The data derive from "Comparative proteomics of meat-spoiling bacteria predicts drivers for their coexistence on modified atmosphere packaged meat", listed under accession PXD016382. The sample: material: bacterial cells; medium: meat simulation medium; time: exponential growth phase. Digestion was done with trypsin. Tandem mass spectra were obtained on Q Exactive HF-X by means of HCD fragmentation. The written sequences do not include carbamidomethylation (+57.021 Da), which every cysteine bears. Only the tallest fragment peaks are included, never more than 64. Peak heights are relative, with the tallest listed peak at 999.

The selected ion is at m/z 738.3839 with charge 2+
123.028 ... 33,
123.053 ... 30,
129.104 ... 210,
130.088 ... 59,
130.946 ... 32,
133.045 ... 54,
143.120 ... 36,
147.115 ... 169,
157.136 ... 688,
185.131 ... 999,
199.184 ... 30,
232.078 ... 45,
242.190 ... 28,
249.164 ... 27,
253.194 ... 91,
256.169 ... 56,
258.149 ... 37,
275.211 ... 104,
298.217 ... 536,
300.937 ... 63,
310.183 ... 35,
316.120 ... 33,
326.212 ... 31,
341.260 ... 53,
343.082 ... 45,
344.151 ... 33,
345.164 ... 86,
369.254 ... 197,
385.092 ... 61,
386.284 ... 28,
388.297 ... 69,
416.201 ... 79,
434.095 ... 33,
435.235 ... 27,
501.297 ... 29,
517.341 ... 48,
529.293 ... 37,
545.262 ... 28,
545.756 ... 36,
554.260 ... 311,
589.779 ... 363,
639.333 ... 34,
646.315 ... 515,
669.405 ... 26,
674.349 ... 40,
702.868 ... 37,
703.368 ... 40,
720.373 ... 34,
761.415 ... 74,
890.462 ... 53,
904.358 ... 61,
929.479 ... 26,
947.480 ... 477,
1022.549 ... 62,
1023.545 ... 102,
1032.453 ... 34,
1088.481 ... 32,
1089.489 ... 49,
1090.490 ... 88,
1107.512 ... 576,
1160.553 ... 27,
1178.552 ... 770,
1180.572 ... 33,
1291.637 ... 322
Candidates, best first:
1. AIIACGEDEELKK | 99%
Calculated mass: 1474.7337 Da; Bond coverage: 11 of 12; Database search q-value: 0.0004; Measured neutral mass: 1474.753 Da
Interpreted peaks: 147.115 is y1+, 275.211 is y2+, 388.297 is y3+, 517.341 is y4+, 761.415 is y6+, 890.462 is y7+, 947.480 is y8+, 1107.512 is y9+, 554.260 is y9++, 1178.552 is y10+, 589.779 is y10++, 1291.637 is y11+, 702.868 is y12++, 185.131 is b2+, 298.217 is b3+, 369.254 is b4+, 1088.481 is b10+, 129.104 is y1-H2O+, 130.088 is y1-NH3+, 1090.490 is y9-NH3+, 157.136 is a2+, 341.260 is a4+, 232.078 is internal AC, 242.190 is internal LK, 345.164 is internal IAC, 133.045 is C(cam) immonium, 703.368 is y12++ iso1